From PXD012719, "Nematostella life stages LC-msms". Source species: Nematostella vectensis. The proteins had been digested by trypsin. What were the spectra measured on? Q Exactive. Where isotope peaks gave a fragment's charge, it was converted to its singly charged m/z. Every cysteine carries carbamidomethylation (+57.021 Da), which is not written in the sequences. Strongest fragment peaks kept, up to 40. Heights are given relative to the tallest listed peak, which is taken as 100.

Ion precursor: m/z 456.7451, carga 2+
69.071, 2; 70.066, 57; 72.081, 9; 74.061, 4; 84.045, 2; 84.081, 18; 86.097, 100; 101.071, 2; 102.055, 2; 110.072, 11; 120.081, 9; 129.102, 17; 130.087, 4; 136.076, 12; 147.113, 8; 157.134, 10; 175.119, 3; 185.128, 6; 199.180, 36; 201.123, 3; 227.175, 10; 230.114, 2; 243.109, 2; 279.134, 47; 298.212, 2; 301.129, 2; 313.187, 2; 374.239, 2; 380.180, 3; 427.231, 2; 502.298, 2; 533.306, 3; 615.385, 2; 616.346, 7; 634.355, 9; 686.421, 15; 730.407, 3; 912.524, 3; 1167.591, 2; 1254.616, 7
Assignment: no peptide assigned
Measured neutral mass: 911.476 Da